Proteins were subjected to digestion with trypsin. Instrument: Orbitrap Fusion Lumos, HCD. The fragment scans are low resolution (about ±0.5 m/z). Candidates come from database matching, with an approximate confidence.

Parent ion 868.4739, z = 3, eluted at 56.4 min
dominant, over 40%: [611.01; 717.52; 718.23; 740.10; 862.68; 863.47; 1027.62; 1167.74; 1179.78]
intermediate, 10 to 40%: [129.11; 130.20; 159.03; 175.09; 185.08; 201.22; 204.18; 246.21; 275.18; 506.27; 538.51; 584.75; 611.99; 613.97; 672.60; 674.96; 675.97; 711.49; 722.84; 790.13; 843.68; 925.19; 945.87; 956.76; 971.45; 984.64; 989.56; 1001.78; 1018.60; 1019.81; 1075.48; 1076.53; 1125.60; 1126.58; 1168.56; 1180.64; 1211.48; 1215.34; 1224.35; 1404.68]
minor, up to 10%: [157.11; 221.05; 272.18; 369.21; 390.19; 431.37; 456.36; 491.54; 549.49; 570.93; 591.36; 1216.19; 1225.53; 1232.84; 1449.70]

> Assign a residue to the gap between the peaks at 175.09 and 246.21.
Observed 71.12, residue mass 71.04, matched to alanine (A).

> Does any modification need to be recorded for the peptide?
Modifications to report: none.

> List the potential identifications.
1. RIVITGDAALDHDQALAQAIREAR [0.99]

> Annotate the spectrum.
| m/z | ion |
|---|---|
| 175.09 | y1 |
| 246.21 | y2 |
| 843.68 | y7 |
| 1027.62 | y9 |
| 613.97 | y11++ |
| 740.10 | y13++ |
| 925.19 | y17++ |
| 1167.74 | y22++ |
| 1224.35 | y23++ |
| 369.21 | b3 |
| 185.08 | b3++ |
| 1125.60 | b11 |
| 1179.78 | b22++ |
| 157.11 | y1-H2O |
| 129.11 | a1 |
| 1215.34 | b23++ or y23-H2O++ |
| 862.68 | p-H2O+++ |
| 1126.58 | b11 iso1 |

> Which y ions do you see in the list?
y1, y2, y7, y9, y11, y13, y17, y22 and y23.

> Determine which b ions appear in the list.
b3, b11 and b22.

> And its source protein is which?
Band 4.1-like protein 2 (Epb41l2, O70318), residues 940 to 963.